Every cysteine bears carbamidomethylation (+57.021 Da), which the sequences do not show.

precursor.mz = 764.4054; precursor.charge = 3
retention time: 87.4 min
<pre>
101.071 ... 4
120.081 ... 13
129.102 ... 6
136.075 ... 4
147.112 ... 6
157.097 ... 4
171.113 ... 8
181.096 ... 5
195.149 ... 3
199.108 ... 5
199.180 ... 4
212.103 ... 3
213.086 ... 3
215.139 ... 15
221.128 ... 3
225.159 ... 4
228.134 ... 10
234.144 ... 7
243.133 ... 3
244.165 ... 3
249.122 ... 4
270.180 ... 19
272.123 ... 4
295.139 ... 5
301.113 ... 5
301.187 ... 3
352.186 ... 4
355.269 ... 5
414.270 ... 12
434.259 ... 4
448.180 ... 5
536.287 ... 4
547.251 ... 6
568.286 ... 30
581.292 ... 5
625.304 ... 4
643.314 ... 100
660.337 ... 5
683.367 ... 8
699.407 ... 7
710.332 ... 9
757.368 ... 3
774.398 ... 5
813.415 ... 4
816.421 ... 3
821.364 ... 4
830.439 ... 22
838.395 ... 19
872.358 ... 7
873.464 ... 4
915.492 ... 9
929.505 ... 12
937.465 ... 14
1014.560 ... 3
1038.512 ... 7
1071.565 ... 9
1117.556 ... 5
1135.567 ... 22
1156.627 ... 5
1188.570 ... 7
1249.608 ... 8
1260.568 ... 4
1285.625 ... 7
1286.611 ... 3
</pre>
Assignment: VGLIDGQFVINPTVQEM[Oxidation]SLSK
Probability correct: 99%
Other possibilities: -
Monoisotopic mass: 2290.1879 Da
Precursor error: +2.8 ppm
Matched intensity: 55%
Bonds covered: 15 of 20
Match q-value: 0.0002
Observed mass: 2290.194 Da
Residues the ladder does not order: V1-G2, I4-Q7, S18-L19
Matched peaks: imm(Q) = 101.071, imm(F) = 120.081, a2 = 129.102, y1 = 147.112, b2 = 157.097, internal GL = 171.113, internal PT-H2O = 181.096, internal PT = 199.108, internal NP = 212.103, internal IN = 228.134, y2 = 234.144, b3 = 270.180, internal DGQ = 301.113, y4 = 434.259, internal DGQF = 448.180, y10-CH4SO(2+) = 536.287, y10(2+) = 568.286, y5 = 581.292, y11(2+) = 625.304, b7 = 683.367, y6 = 710.332, y7-CH4SO = 774.398, b8-NH3 = 813.415, y7-NH3 = 821.364, b8 = 830.439, y7 = 838.395, y8-CH4SO = 873.464, b9 = 929.505, y8 = 937.465, y9 = 1038.512, y10-CH4SO = 1071.565, y10-H2O = 1117.556, y10 = 1135.567, b11 = 1156.627, y11 = 1249.608

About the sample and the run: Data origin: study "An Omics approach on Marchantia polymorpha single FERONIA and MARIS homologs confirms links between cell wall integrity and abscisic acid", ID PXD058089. This one is from Marchantia polymorpha. The sample: run type: fraction series; material: thallus with rhizoids; pooled conditions: Tak-1, Tak-2, Mpfer-1, Mpmri-1; extract: strong cation exchange fractionation; fraction: SCX fraction 6. Protease used: trypsin. The measurements used Q Exactive Plus as the mass spectrometer and HCD for fragmentation.